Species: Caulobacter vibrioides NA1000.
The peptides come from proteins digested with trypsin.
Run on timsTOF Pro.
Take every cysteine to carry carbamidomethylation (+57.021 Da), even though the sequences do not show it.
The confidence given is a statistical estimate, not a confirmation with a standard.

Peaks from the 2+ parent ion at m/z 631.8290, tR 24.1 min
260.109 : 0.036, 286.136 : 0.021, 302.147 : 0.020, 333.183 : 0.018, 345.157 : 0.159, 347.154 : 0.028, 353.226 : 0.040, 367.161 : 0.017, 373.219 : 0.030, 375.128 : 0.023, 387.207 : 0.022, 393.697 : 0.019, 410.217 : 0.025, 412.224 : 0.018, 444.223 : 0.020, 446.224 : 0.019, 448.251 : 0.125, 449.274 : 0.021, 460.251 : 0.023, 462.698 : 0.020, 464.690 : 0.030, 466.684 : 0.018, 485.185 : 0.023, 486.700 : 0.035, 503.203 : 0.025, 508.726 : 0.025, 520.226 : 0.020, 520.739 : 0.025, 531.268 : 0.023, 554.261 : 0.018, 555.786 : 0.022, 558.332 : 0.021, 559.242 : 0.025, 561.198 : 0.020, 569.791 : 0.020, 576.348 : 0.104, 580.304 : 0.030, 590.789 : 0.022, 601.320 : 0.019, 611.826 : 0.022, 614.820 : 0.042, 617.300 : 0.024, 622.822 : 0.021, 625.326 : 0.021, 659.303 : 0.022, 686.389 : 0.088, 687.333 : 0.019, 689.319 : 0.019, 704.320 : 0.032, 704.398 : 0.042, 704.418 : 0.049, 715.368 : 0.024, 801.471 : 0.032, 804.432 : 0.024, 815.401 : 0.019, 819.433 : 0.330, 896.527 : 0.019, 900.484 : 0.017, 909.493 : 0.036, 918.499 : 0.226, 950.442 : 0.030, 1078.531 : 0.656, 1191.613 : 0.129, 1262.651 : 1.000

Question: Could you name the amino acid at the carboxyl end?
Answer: K, that is, lysine.

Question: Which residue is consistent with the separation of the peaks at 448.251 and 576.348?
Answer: Observed 128.097, residue mass 128.095, matched to lysine (K).

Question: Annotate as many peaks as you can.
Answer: y4 = 448.251 | y5 +K = 576.348 | y6 +Q = 704.398 | y7 +D = 819.433 | y7++ = 410.217 | y8 +V = 918.499 | y9 +C = 1078.531 | y10 +L = 1191.613 | b3 +ALC = 345.157 | b4 +V = 444.223 | b7 +DQK = 815.401 | y8-H2O = 900.484 | precursor-H2O++ = 622.822 | precursor = 1262.651 | int PFG = 302.147 | int KPF = 373.219 | int CVD = 375.128

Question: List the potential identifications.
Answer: ALCVDQKPFGK
Assignment confidence: very high
Alternative assignments: -

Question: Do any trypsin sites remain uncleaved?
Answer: It has none.

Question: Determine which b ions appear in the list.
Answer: b3, b4 and b7.

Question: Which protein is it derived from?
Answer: Phosphoribosylglycinamide formyltransferase (purN, A0A0H3C8S7), residues 57 to 67.

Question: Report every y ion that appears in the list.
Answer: y4, y5, y6, y7, y8, y9 and y10.